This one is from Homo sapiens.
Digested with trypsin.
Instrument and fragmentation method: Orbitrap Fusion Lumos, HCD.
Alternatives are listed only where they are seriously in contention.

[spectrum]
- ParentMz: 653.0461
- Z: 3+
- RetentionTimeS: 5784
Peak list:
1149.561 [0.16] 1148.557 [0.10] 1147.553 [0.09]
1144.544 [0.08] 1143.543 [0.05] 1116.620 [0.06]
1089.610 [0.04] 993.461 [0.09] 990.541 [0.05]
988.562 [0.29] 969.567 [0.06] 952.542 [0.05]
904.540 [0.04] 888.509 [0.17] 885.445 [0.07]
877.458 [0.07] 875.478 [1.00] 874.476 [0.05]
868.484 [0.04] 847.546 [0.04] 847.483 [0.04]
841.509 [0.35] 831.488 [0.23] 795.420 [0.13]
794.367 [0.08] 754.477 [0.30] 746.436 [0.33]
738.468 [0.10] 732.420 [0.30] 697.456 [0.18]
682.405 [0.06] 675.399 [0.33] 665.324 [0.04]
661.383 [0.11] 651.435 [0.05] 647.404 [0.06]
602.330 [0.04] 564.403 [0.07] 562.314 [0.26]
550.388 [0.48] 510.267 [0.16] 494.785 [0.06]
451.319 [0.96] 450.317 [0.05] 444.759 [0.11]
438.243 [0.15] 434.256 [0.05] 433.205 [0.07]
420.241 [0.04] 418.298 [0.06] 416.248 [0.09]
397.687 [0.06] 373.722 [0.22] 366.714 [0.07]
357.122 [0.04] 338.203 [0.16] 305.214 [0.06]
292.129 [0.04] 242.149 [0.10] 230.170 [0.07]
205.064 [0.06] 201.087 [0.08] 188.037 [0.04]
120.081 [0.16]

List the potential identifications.
[+304.2071]-EQLAELQSGFVK[+304.2071] - 99%

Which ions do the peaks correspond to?
120.081 is imm. F, 201.087 is AE internal, 242.149 is QL internal, 292.129 is SGF internal, 305.214 is intact tag, 434.256 is b1, 451.319 is y1, 550.388 is y2, 562.314 is b2, 647.404 is a3, 675.399 is b3, 697.456 is y3, 746.436 is b4, 754.477 is y4, 841.509 is y5, 847.483 is a5, 875.478 is b5, 952.542 is y6-NH3, 969.567 is y6, 988.562 is b6, 1116.620 is b7